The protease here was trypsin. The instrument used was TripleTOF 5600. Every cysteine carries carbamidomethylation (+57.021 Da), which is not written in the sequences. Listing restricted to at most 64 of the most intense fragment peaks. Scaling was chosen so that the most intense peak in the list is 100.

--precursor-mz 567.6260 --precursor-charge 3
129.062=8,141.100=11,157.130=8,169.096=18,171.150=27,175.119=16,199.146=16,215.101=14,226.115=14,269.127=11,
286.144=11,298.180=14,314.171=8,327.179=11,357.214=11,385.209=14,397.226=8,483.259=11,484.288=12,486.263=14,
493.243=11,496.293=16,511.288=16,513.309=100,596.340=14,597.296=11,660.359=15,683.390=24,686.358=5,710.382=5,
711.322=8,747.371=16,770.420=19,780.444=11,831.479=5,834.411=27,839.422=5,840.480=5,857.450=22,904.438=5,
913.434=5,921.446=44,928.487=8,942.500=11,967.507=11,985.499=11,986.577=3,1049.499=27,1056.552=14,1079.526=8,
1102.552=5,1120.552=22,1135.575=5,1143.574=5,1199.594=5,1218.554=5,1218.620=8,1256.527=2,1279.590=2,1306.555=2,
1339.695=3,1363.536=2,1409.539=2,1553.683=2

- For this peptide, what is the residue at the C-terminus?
  Arginine (R).

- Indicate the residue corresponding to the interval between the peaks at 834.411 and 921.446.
  With a residue mass of 87.032, serine (S) matches the gap of 87.035.

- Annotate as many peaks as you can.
  175.12	y1 +R
513.31	y4 +PLQ
660.36	y5 +M[Oxidation]
747.37	y6 +S
834.41	y7 +S
921.45	y8 +S
1049.50	y10 +GA
1120.55	y11 +A
199.15	b2 +VV
496.29	y4-NH3
770.42	y7-CH4SO
857.45	y8-CH4SO
928.49	y9-CH4SO
985.50	y10-CH4SO
1102.55	y11-H2O
1199.59	y12-H2O
171.15	a2
141.10	internal AP-CO
169.10	internal AP
215.10	internal VD
314.17	internal VVD
385.21	internal VVDA

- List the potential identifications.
  * VVVDAPAGASSSM[Oxidation]PLQR	confident